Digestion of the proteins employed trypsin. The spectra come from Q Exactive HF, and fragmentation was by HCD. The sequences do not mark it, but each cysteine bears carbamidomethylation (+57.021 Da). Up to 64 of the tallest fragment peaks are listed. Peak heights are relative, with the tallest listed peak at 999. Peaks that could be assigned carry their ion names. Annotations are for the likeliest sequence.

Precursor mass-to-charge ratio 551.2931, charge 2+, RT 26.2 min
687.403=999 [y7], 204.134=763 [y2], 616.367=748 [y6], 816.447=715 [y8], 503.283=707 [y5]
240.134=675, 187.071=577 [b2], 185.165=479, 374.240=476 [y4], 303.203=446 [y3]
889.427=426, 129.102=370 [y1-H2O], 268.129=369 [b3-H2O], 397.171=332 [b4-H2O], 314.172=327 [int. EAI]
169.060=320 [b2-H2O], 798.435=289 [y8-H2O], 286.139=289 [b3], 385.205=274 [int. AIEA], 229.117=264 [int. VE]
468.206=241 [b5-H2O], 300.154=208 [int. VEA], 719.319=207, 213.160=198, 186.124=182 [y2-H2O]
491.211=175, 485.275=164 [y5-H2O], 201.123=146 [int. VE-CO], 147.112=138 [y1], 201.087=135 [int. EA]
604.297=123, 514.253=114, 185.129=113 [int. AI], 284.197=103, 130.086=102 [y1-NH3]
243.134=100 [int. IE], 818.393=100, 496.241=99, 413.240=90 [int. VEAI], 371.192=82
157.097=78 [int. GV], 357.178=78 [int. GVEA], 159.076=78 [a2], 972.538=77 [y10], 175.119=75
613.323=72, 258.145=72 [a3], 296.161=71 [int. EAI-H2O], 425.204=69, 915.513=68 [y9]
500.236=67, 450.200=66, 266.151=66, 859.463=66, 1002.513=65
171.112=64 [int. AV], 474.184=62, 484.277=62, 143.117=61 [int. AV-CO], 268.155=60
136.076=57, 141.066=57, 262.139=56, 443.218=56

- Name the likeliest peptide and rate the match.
  EGVEAIEAVGK
Certainty: 0.99

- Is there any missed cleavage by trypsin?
  Missed cleavages: none.

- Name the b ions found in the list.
  b2 and b3.

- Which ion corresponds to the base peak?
  The annotation at m/z 687.403 is y7, which stands for the last 7 residues (AIEAVGK), charge 1+.